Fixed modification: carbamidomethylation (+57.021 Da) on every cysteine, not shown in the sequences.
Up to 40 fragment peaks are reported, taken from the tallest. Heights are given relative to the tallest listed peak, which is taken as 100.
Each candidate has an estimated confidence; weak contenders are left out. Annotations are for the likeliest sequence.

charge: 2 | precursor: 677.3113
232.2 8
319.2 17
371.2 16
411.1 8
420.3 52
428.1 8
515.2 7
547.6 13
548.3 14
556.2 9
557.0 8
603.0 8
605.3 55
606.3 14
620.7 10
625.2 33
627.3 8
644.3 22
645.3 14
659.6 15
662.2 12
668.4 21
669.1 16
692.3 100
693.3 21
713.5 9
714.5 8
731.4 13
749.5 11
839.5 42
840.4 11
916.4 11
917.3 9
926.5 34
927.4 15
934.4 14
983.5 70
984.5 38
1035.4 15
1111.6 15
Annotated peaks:
232.2,y2 +GR
319.2,y3 +S
420.3,y4 +T
548.3,y5 +Q
605.3,y6 +G
692.3,y7 +S
839.5,y8 +F
926.5,y9 +S
983.5,y10 +G
1111.6,y11 +Q
556.2,y11++
371.2,b4
428.1,b5 +G
515.2,b6 +S
749.5,b8 +FS
934.4,b10 +GQ
1035.4,b11 +T
411.1,b5-NH3
644.3,b7-H2O
731.4,b8-H2O
916.4,b10-H2O
668.4,p-H2O++
606.3,y6 M+1
693.3,y7 M+1
840.4,y8 M+1
927.4,y9 M+1
984.5,y10 M+1
Sequence: GGQQGSFSGQTSGR (prob. 0.99)
Modified residues: none; Elemental formula: C53H84N20O22; Intensity explained: 80%; Bonds covered: 10 of 13; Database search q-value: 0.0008; Measured neutral mass: 1352.608 Da; Order not shown by the fragments: G1-Q3, G13-R14

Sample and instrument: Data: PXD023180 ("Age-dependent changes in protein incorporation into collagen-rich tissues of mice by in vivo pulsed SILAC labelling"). Sample organism: Mus musculus. The sample: treatment: pulsed SILAC heavy lysine diet. Protein cleavage by trypsin. Note that fragmentation was by CID. Fragments were measured at unit resolution, so match them within 0.5 m/z.